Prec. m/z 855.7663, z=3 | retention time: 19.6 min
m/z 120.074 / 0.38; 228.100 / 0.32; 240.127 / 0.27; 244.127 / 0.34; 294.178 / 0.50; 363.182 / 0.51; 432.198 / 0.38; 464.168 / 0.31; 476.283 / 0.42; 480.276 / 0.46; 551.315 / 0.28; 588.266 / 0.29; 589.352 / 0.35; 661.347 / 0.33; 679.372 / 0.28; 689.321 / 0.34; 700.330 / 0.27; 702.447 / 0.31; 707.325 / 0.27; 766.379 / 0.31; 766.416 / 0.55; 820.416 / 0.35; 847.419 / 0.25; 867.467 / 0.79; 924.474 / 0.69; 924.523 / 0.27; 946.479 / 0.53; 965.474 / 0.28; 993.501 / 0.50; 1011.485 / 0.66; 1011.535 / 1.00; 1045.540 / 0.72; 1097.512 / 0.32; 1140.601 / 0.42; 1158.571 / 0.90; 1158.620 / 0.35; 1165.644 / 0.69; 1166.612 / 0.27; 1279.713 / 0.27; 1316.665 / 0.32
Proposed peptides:
- YGVSAQTIGSVVSSAFSGTSQASVFK 0.90
Molecular formula: C113H177N29O39
Explained intensity: 48%
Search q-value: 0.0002
Observed mass: 2564.277 Da
Order not fixed by the main ion series: Y1-T7, G9-S13, S14-A15, S23-V24, F25-K26
What each peak is: 244.127 int. GVS | 294.178 y2 | 480.276 y4 | 551.315 y5 | 588.266 b6-H2O | 679.372 y6 | 689.321 b7-H2O | 707.325 b7 | 766.416 y7 | 820.416 b8 | 867.467 y8 | 924.474 y9 | 993.501 y10-H2O | 1011.485 y10 | 1045.540 b11-H2O | 1158.571 y11 | 1316.665 y13

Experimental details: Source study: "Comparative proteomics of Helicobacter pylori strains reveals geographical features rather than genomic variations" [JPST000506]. Protein cleavage by trypsin.